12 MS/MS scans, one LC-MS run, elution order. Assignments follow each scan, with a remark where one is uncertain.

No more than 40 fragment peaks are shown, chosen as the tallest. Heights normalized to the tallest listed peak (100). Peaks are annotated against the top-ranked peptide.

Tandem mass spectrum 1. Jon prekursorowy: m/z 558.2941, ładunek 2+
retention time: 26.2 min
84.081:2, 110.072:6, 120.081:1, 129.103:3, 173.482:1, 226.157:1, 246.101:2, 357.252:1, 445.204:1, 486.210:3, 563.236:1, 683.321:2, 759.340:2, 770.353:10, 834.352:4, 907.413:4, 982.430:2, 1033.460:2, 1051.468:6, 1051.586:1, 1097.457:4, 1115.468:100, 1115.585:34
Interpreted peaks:
y3 +PKL	357.25
b6	759.34
immonium K-17	84.08
Rank 1: KQM[Oxidation]PEEPKL (confidence 60%)
Measured neutral mass: 1114.574 Da

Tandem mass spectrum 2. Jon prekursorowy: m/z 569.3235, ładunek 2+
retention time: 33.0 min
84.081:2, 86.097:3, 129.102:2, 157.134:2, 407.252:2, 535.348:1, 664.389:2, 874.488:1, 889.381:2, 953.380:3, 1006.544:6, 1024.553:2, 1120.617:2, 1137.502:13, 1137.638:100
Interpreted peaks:
b3 +RIH	407.25
b4 +K	535.35
b5 +E	664.39
b8 +LND	1006.54
b7-17	874.49
p	1137.64
immonium K-17	84.08
immonium L/I	86.10
Rank 1: RIHKELNDL (confidence 90%)
Calculated mass: 1136.6302 Da; Bond coverage: 4 of 8; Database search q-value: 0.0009; Protein match: Ubiquitin-conjugating enzyme E2 D2 (UBE2D2, P62837); Protein positions: 5-13; Measured neutral mass: 1136.632 Da; Stretches of unproven order: R1-H3, L6-D8

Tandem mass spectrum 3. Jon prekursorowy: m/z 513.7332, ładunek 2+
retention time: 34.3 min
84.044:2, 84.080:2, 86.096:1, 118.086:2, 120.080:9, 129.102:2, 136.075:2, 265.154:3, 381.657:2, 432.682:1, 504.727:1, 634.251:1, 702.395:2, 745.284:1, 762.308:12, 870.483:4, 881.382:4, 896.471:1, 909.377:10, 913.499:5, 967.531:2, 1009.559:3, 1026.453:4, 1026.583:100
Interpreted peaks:
y1 +V	118.09
y2 +F	265.15
b5	634.25
b6 +Q	762.31
b6^2+	381.66
b7 +F	909.38
b6-17	745.28
a7	881.38
p-18^2+	504.73
p	1026.45
immonium E-18	84.04
immonium K-17	84.08
immonium F	120.08
Rank 1: KM[Oxidation]DENQFV (confidence 90%)
Calculated mass: 1025.4488 Da; Bond coverage: 3 of 7; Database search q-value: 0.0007; Measured neutral mass: 1025.452 Da; Stretches of unproven order: K1-N5

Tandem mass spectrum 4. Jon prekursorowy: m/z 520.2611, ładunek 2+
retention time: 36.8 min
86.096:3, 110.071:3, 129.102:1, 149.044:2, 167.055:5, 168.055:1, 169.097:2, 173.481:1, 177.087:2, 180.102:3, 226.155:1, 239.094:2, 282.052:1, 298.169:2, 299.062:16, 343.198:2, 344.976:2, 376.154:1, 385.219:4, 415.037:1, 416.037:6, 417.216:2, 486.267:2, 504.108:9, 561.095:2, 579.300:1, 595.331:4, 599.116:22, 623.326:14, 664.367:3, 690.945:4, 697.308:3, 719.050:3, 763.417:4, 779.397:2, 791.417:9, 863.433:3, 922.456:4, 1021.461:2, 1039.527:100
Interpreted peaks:
y2 +SA	177.09
y6	664.37
y7 +D	779.40
b3 +LM[Oxidation]D	376.15
b7	863.43
immonium L/I	86.10
Rank 1: LM[Oxidation]DPKYVSA (confidence 90%)
Calculated mass: 1038.5056 Da; Bond coverage: 3 of 8; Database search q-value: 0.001; Protein match: Msx2-interacting protein (SPEN, Q96T58); Protein positions: 2538-2546; Measured neutral mass: 1038.508 Da; Stretches of unproven order: L1-M2, P4-V7, S8-A9
Probable co-eluting peptide: RLDTHPAMV/2 at m/z 520.27, with b3 385.22, y4 417.22, b4 486.27, b5 623.33, b7 791.42, b8 922.46

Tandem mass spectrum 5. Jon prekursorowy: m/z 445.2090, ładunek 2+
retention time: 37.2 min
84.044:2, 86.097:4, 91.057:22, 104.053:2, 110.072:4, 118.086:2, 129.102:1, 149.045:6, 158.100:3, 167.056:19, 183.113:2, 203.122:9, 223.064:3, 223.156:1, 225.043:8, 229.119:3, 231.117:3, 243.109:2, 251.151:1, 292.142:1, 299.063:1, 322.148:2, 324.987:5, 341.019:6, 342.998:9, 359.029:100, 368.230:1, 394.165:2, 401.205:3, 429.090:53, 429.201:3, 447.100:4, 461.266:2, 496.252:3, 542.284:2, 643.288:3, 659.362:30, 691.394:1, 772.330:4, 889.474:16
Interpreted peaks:
y1 +V	118.09
y3 +M[Oxidation]E	394.17
b2 +NQ	243.11
b5 +GPV	496.25
b6 +M[Oxidation]	643.29
b7 +E	772.33
y2-18	229.12
immonium E-18	84.04
immonium M	104.05
Rank 1: NQGPVM[Oxidation]EV (confidence 85%) / LHSSAM[Oxidation]EV (confidence 5%)
Another sequence also explains some of the peaks.
Calculated mass: 888.4011 Da; Bond coverage: 4 of 7; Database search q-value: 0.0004; Protein match: Calcium/calmodulin-dependent protein kinase kinase 2 (CAMKK2, Q96RR4); Protein positions: 271-278; Measured neutral mass: 888.403 Da; Stretches of unproven order: N1-Q2, G3-V5

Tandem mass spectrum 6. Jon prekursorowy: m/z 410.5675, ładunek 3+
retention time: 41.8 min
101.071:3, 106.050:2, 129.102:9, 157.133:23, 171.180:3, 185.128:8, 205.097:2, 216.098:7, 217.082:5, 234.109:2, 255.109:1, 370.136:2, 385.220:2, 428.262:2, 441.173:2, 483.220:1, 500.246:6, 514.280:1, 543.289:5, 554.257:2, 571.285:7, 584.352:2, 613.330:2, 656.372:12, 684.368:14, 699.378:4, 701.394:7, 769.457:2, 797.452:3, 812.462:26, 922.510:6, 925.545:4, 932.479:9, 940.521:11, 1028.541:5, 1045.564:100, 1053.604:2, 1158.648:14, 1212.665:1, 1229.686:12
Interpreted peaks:
y1 +S	106.05
y2 +Q	234.11
y8	932.48
y9 +L	1045.56
y10 +L	1158.65
b2 +AL	185.13
b6	684.37
y2-18	216.10
y2-17	217.08
y9-17	1028.54
y9-18^2+	514.28
a2	157.13
a6	656.37
p	1229.69
internal LDR	385.22
internal LDRD	500.25
immonium Q	101.07
Rank 1: ALLDRDALKQS (confidence 98%)
Calculated mass: 1228.6776 Da; Bond coverage: 6 of 10; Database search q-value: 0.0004; Measured neutral mass: 1228.681 Da; Stretches of unproven order: D4-D6, A7-K9

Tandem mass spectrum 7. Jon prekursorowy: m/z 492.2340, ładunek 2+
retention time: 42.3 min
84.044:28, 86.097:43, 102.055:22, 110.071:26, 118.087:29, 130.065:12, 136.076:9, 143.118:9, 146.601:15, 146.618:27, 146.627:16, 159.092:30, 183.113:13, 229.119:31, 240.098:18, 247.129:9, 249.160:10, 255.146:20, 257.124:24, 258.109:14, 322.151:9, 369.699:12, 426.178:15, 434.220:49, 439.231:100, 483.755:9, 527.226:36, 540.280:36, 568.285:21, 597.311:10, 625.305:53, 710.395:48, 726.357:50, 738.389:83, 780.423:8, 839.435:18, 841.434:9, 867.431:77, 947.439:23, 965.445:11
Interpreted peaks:
y1 +V	118.09
y2 +H	255.15
y4 +PS	439.23
y5 +T	540.28
y6 +W	726.36
b2 +EQ	258.11
b2-18	240.10
b3-18	426.18
b4-18	527.23
a1	102.06
internal PSH	322.15
immonium E-18	84.04
immonium H	110.07
immonium W	159.09
Rank 1: EQWTPSHV (confidence 99%)
Calculated mass: 982.4508 Da; Bond coverage: 5 of 7; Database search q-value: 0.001; Protein match: Amyloid beta precursor protein binding family B member 1 (APBB1, O00213); Protein positions: 576-583; Measured neutral mass: 982.453 Da; Stretches of unproven order: E1-Q2, P5-S6
Probable co-eluting peptide: RQGPEGLEV/2 at m/z 492.76, with y2 247.13, b5 568.29, b6 625.31, b7 738.39, b8 867.43

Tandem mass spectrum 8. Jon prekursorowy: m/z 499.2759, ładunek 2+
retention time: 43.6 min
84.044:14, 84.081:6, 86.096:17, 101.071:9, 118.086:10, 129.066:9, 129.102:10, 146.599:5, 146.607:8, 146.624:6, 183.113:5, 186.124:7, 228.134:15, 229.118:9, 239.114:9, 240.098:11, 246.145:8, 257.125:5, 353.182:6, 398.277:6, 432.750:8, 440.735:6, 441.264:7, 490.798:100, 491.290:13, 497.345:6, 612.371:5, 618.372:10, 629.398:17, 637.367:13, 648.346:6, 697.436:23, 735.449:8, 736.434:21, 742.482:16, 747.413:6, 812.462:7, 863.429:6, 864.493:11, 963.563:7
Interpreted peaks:
y1 +V	118.09
y6	697.44
y7 +D	812.46
b8^2+	440.74
b8-17	863.43
immonium Q-17	84.04
immonium L/I	86.10
immonium Q	101.07
Rank 1: GQDPRINVV (confidence 90%)
Calculated mass: 996.5352 Da; Bond coverage: 3 of 8; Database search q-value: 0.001; Protein match: PAS domain-containing serine/threonine-protein kinase (PASK, Q96RG2); Protein positions: 434-442; Measured neutral mass: 996.537 Da; Stretches of unproven order: G1-Q2, P4-V8

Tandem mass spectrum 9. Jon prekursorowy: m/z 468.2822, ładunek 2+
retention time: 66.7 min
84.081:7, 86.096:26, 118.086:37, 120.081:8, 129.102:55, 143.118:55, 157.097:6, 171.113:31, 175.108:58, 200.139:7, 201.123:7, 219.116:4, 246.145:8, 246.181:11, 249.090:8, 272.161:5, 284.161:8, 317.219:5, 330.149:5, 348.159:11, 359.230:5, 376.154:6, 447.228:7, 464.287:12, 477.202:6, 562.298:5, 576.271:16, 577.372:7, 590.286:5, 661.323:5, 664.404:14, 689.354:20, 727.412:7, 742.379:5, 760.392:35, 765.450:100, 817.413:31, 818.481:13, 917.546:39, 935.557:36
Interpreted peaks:
y1 +V	118.09
y2 +K	246.18
y3 +A	317.22
y4 +F	464.29
y5 +L	577.37
y6 +S	664.40
y7 +T	765.45
b2 +AV	171.11
b3 +T	272.16
b8	818.48
a2	143.12
p	935.56
internal AK	200.14
internal VT	201.12
immonium K-17	84.08
immonium L/I	86.10
immonium F	120.08
Rank 1: AVTSLFAKV (confidence 99%)
Calculated mass: 934.5488 Da; Bond coverage: 7 of 8; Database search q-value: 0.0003; Protein match: Hemoglobin fetal subunit beta (P02081); Protein positions: 9-17; Measured neutral mass: 934.550 Da; Stretches of unproven order: A1-V2

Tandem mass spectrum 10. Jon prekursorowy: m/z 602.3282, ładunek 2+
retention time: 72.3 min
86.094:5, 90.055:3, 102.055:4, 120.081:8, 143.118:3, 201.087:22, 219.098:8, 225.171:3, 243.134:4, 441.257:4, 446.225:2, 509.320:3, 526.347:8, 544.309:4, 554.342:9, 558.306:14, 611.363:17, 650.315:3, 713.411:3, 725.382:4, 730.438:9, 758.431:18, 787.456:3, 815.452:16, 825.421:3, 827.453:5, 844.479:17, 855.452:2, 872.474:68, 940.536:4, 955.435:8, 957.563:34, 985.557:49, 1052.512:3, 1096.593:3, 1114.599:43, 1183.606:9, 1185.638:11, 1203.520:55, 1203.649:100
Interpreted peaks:
y1 +A	90.06
y2 +E	219.10
y5 +GGL	446.23
y7 +GF	650.32
b5	441.26
b6 +I	554.34
b7 +G	611.36
b8 +F	758.43
b9 +G	815.45
b10 +G	872.47
b11 +L	985.56
b12 +E	1114.60
y2-18	201.09
b10-17	855.45
b12-18	1096.59
a6	526.35
a8	730.44
a9	787.46
a10	844.48
a11	957.56
p	1203.65
internal LE	243.13
immonium E	102.06
immonium F	120.08
Rank 1: RIGGGIGFGGLEA (confidence 99%)
Calculated mass: 1202.6408 Da; Bond coverage: 8 of 12; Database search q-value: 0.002; Protein match: Myelin expression factor 2 (MYEF2, Q9P2K5); Protein positions: 376-388; Measured neutral mass: 1202.642 Da; Stretches of unproven order: R1-G5

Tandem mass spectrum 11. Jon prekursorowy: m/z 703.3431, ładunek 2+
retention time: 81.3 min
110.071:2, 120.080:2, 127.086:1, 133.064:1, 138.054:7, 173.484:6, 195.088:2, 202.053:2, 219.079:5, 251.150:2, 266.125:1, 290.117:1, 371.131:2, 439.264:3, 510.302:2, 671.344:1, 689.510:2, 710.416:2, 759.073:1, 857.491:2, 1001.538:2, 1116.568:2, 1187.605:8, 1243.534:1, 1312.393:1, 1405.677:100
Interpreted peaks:
y4	439.26
y5 +A	510.30
y7 +SL	710.42
y8 +F	857.49
y10 +GS	1001.54
y11 +D	1116.57
y12 +A	1187.61
b2 +AM[Oxidation]	219.08
b3 +A	290.12
p-64^2+	671.34
p	1405.68
immonium H	110.07
immonium F	120.08
Rank 1: AM[Oxidation]ADGSFSLAGHLL (confidence 99%)
Calculated mass: 1404.6708 Da; Bond coverage: 7 of 13; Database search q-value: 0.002; Protein match: Retinal homeobox protein Rx (RAX, Q9Y2V3); Protein positions: 9-22; Measured neutral mass: 1404.672 Da; Stretches of unproven order: A1-M2, G5-S6, S8-L9, G11-L14

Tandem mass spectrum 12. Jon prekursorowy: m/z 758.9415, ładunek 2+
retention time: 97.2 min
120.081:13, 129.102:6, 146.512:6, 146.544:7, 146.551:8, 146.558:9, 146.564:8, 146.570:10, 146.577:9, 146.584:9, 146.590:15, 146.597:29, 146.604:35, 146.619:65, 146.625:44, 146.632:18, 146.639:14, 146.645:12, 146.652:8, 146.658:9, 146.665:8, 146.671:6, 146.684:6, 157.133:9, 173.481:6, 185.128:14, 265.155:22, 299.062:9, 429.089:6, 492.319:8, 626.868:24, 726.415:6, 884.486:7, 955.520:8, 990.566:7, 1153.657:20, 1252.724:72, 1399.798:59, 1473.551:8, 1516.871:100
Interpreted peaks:
y2 +FV	265.16
y4 +KV	492.32
y10	990.57
b2 +AL	185.13
b13	1153.66
b14 +V	1252.72
b14^2+	626.87
b15 +F	1399.80
a2	157.13
p	1516.87
immonium F	120.08
Rank 1: ALIASAGADALAKVFV (confidence 90%)
Calculated mass: 1515.8661 Da; Bond coverage: 6 of 15; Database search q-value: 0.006; Protein match: Striatin-4 (STRN4, Q9NRL3); Protein positions: 738-753; Measured neutral mass: 1515.868 Da; Stretches of unproven order: A1-L2, I3-A6, G7-A12

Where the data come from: The sample material stems from Homo sapiens. The sample: run type: fraction series; strain: SK-N-MC expressing HLA-A*02:01; material: cells; health: Ewing sarcoma; treatment: untreated; extract: HLA class I peptides (bb7.2 immunoprecipitation); fraction: 5. Was there a digestion step? No, the peptides were measured without protease treatment. The measurements were made on Orbitrap Fusion.